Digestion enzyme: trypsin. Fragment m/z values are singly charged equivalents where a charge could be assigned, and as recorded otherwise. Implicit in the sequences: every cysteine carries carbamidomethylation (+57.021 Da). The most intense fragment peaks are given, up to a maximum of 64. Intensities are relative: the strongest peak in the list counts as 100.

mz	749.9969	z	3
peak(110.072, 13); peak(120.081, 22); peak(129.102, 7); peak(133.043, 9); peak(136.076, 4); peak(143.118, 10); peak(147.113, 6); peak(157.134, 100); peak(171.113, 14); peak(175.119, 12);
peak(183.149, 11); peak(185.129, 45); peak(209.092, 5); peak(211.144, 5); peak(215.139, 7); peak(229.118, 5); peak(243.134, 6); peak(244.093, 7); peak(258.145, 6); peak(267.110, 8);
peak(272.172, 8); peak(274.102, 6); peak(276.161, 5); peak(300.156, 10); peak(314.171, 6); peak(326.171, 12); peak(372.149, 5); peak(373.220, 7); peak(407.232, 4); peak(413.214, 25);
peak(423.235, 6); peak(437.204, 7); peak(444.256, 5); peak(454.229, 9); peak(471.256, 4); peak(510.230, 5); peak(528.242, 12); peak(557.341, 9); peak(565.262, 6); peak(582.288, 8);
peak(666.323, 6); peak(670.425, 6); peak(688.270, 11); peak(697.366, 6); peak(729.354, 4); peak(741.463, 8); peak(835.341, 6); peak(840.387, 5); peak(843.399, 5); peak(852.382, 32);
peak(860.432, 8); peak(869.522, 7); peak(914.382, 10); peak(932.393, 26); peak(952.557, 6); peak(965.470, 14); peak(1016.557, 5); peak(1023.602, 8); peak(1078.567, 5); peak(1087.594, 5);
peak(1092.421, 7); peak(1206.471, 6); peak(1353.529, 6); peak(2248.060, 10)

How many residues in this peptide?
18 residues long.

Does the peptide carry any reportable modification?
The answer is yes: deamidation on N15.

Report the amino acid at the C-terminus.
That is lysine (K).

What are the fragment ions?
110.072: imm H, 120.081: imm F, 129.102: y1-H2O, 133.043: imm C(cam), 147.113: y1, 157.134: a2, 183.149: int. PL-CO, 185.129: b2, 211.144: int. PL, 215.139: int. IE-CO, 229.118: int. LD, 243.134: int. IE, 244.093: int. DQ, 258.145: y2-H2O, 267.110: int. HE, 314.171: b3, 326.171: int. PLD, 372.149: int. DQQ, 413.214: y3, 454.229: int. PLDQ, 510.230: y4-H2O, 528.242: y4, 582.288: int. PLDQQ, 688.270: y5, 729.354: int. PLDQQF, 835.341: y6, 914.382: y7-H2O, 932.393: y7, 1092.421: y8, 1206.471: y9, 1353.529: y10

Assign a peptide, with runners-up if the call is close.
1. AIEPLDQQFNCPFCN[Deamidated]HEK: 0.99

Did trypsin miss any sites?
None present.